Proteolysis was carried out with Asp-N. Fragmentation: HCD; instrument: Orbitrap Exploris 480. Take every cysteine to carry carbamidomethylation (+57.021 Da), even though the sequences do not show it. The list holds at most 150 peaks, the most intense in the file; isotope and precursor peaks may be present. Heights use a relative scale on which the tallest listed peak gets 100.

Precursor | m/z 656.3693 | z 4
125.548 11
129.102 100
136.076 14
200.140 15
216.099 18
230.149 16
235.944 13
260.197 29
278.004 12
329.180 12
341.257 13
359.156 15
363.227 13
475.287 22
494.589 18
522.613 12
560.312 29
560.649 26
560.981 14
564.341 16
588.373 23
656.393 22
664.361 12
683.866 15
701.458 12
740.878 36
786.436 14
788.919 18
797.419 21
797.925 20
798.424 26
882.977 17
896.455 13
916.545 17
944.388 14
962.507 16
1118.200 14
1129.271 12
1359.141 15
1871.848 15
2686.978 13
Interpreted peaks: 260.20: y_2, 329.18: internal-ITN, 359.16: b_3, 475.29: y_4, 588.37: y_5, 701.46: y_6, 740.88: b_12^2, 797.42: b_13^2, 797.93: b_13^2 isotope, 798.42: b_13^2 2nd isotope, 916.55: y_8
Possible peptides:
1. DKDKLKTCTFKDIITNLLNTKL [fairly high, 90%]
Mods: only the fixed ones
Calculated mass: 2621.4462 Da
Error: +0.7 ppm
Cleavages seen: 8 of 21
Neutral mass: 2621.448 Da
Order not fixed by the main ion series: D1-D3, K4-D12, T15-N16, N19-T20, K21-L22